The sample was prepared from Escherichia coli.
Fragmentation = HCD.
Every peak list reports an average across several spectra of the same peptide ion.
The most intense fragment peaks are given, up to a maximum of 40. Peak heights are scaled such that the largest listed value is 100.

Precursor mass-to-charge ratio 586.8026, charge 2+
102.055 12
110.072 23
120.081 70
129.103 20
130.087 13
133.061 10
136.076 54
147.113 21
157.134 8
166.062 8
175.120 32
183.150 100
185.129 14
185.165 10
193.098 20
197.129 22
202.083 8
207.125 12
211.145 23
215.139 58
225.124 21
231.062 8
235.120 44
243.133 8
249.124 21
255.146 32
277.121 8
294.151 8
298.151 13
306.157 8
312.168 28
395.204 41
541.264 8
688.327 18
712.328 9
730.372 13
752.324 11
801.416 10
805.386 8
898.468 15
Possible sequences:
  PLPLSNEQM(ox)K	90%
Modified residues: oxidation on M9 | Molecular formula: C50H85N13O17S | Calculated monoisotopic mass: 1171.5907 Da | Explained intensity: 31% | Residues whose order the peaks leave open: P1-L2, P3-L4, S5-Q8
Labelled peaks: 102.055: E immonium | 129.103: y1-H2O | 130.087: y1-NH3 | 147.113: y1 | 183.150: a2 | 211.145: b2 | 277.121: y2-NH3 | 294.151: y2 | 541.264: int PLSNE | 688.327: y6-CH4SO | 752.324: y6 | 801.416: y7-CH4SO | 898.468: y8-CH4SO